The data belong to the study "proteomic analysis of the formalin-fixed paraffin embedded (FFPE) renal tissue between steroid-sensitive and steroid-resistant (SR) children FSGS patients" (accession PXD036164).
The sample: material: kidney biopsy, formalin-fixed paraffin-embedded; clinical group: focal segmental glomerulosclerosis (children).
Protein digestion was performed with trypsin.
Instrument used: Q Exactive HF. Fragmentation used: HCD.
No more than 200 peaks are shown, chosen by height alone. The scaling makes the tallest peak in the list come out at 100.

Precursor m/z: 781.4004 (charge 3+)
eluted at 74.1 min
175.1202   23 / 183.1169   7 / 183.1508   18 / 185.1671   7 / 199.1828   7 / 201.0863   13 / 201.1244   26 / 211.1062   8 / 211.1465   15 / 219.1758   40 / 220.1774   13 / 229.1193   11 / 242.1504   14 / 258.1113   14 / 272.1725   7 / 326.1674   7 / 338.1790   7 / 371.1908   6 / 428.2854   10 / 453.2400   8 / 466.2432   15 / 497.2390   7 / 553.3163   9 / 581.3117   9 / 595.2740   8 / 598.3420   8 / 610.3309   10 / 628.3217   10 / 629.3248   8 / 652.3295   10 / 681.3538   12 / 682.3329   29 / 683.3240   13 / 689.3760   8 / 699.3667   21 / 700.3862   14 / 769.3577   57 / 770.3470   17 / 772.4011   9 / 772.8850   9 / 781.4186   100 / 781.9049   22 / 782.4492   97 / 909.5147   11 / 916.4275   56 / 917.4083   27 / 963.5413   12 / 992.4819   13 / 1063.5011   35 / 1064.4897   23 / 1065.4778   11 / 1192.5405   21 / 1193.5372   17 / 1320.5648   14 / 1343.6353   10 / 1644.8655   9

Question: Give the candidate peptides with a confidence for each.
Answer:
  DLGTQLAPIIQEFFSSEQYR - 99%

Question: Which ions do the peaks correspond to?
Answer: y(6) 769.3577, y(7) 916.4275, y(8) 1063.5011, b(7)-NH3 682.3329, a(2) 201.1244, y(1) 175.1202, b(7) 699.3667, y(9) 1192.5405, internal PI-CO 183.1508, y(9) isotope 1193.5372, y(3) 466.2432, internal PI 211.1465, internal QL 242.1504, y(10) 1320.5648, internal QE 258.1113, b(7)-H2O 681.3538, b(2) 229.1193, b(9) 909.5147, b(6) 628.3217, b(6)-H2O 610.3309, y(4) 595.2740, b(6) isotope 629.3248, b(2)-H2O 211.1062, b(5)-H2O 497.2390, y(2) 338.1790

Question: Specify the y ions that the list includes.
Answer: y1, y2, y3, y4, y6, y7, y8, y9 and y10.

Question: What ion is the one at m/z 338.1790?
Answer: m/z 338.1790: y(2), the last 2 residues (YR), charge 1+.